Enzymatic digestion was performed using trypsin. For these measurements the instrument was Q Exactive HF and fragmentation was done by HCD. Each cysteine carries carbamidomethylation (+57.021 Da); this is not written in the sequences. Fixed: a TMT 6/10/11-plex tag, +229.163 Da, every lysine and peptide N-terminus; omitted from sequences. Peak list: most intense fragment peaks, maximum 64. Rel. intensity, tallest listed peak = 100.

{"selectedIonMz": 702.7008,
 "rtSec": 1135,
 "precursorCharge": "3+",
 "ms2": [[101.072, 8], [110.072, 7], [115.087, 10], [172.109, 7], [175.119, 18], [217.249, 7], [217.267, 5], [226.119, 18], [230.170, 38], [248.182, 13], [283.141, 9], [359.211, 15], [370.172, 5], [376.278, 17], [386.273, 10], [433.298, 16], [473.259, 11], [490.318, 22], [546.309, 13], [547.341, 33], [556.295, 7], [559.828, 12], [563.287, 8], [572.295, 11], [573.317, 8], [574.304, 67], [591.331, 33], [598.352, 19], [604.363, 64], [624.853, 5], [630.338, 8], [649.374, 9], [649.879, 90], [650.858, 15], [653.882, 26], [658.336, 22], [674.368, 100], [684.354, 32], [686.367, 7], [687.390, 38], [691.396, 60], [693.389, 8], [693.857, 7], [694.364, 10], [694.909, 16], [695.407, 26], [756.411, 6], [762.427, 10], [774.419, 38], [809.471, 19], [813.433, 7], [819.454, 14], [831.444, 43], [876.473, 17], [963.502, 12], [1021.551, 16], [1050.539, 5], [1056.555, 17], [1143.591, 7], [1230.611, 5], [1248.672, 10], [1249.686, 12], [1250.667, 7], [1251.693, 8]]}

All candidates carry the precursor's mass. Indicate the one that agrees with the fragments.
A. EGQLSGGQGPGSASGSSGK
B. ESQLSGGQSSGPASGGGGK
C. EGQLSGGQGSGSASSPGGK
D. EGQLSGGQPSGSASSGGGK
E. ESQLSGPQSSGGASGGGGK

Choose E, ESQLSGPQSSGGASGGGGK. Matched ions (b and y): 3 for A, 12 for B, 4 for C, 5 for D and 19 for E.

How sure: secure
Marked peaks: 101.072: Q immonium | 226.119: PQ internal | 230.170: cleaved tag | 283.141: GPQ internal | 359.211: b1+ | 370.172: SGPQ internal | 376.278: y1+ | 433.298: y2+ | 473.259: y10-H2O++ | 490.318: y3+ | 546.309: a3+ | 547.341: y4+ | 556.295: b3-H2O+ | 574.304: b3+ | 604.363: y5+ | 658.336: y14-NH3++ | 674.368: y6-NH3+ | 687.390: b4+ | 691.396: y6+ | 756.411: b5-H2O+ | 762.427: y7+ | 774.419: b5+ | 813.433: b6-H2O+ | 819.454: y8+ | 831.444: b6+ | 876.473: y9+ | 963.502: y10+ | 1050.539: y11+ | 1056.555: b8+ | 1143.591: b9+ | 1230.611: b10+